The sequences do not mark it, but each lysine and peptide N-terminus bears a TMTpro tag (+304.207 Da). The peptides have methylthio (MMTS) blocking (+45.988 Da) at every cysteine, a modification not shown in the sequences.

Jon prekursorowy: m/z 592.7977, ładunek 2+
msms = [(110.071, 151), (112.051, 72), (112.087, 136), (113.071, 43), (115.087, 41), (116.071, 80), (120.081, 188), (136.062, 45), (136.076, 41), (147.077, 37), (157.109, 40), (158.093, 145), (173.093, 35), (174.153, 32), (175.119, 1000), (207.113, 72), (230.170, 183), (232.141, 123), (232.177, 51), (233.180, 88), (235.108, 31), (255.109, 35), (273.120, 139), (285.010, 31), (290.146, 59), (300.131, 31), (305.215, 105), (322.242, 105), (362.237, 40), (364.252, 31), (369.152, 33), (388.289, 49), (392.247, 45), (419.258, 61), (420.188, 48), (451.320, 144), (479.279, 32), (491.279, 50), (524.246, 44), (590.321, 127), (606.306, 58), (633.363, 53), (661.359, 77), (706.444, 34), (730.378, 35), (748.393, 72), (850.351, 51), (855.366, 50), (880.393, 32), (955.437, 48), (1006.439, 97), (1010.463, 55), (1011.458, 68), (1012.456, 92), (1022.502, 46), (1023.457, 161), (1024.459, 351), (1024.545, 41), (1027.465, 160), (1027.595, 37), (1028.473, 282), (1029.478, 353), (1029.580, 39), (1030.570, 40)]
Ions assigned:
175.119 → y1
120.081 → immonium F
158.093 → y1-NH3
273.120 → y2-NH3
112.087 → immonium R-NH3
590.321 → b5
305.215 → whole tag
661.359 → b6
748.393 → b7
419.258 → b2
290.146 → y2
633.363 → a6
420.188 → y3-NH3
524.246 → y4
157.109 → y1-H2O
362.237 → b1
730.378 → b7-H2O
Proposed sequence: GGGGGASFDR
Estimated probability: 0.99
Formula: C43[13C]7H78N14[15N]2O17
Calculated mass: 1183.5906 Da
Matched intensity: 38%
Cleavages seen: 7 of 9
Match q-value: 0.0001
From protein: Heterogeneous nuclear ribonucleoprotein M (HNRNPM, P52272)
Protein positions: 612-621
Peptide ends: one end was not made by the enzyme
Residues the ladder does not order: none

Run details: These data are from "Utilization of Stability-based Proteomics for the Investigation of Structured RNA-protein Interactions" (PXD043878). Origin (species): Homo sapiens. Sample conditions: strain: LNCaP; material: nuclear lysate. Protein cleavage by trypsin. Instrument: Orbitrap Exploris 480, HCD.